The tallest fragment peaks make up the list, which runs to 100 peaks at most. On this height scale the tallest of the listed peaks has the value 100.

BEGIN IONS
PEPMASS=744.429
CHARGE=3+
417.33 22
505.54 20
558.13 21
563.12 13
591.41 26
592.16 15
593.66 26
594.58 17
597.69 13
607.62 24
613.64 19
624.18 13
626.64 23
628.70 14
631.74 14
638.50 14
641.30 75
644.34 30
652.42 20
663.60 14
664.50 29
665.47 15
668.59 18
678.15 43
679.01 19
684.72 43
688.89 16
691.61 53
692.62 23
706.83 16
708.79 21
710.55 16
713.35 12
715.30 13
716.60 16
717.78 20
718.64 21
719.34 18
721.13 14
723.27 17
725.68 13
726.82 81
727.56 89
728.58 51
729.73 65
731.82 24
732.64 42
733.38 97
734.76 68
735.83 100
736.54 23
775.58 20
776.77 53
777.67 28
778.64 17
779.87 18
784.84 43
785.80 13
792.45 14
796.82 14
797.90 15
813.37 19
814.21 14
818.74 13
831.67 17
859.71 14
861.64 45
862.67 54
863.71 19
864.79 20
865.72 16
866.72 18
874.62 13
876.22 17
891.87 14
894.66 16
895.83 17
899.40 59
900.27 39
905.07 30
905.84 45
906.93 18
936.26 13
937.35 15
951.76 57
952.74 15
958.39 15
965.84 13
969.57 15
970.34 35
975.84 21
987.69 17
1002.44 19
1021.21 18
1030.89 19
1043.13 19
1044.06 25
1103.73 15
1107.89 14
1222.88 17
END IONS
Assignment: HKHPALLLVDGVSSIGAIEFK
Match confidence: 90%
Next best: none in contention
Elemental formula: C103H167N27O28 | Share of listed intensity explained: 15% | Bonds covered: 7 of 20 | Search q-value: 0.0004 | Neutral mass: 2230.265 Da
What each peak is: 641.30 (b12 2+); 951.76 (y9); 784.84 (b15 2+); 684.72 (b13 2+ or b6); 664.50 (y6); 607.62 (y5); 864.79 (y8); 813.37 (b16 2+); 866.72 (y17 2+); 1222.88 (y12); 952.74 (y9 M+1); 665.47 (y6 M+1); 563.12 (b10 2+)

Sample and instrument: The sample analysed here came from Selaginella moellendorffii. The sample: run type: fraction series; material: green tissue; extract: native protein extract, size exclusion chromatography; fraction: SEC fraction 05. For digestion, trypsin was used. Mass spectrometer used: Orbitrap Fusion Lumos. The fragment scans are low resolution (about ±0.5 m/z).